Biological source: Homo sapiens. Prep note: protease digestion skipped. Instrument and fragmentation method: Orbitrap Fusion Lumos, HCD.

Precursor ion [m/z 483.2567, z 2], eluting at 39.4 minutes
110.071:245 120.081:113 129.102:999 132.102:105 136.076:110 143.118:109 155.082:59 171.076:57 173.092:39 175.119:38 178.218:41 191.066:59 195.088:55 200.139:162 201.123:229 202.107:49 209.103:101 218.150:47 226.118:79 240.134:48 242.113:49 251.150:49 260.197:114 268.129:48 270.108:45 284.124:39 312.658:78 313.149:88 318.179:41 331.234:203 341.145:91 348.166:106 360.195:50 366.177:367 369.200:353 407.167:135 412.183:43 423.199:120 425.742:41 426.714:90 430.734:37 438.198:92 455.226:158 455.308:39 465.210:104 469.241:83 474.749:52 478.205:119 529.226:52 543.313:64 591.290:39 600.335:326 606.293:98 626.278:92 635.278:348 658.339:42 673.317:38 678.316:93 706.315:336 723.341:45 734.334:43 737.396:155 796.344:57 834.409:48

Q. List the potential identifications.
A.
1. DIHGPDAKL | 0.99

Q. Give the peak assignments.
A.
110.071  Imm-H
132.102  y1
155.082  int(GP)
195.088  int(HG)
200.139  int(AK)
201.123  a2
251.150  int(IH)
260.197  y2
270.108  int(GPD)
284.124  int(PDA)
331.234  y3
341.145  int(GPDA)
348.166  b3-H2O
360.195  y7-H2O^2
366.177  b3
369.200  y7^2
407.167  int(HGPD)
423.199  b4
425.742  y8^2
543.313  y5
600.335  y6
635.278  b6
678.316  a7
706.315  b7
737.396  y7
834.409  b8

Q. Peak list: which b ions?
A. b3, b4, b6, b7 and b8.

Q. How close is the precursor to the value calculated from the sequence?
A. The expected m/z is 483.2562, making the error +1.1 ppm.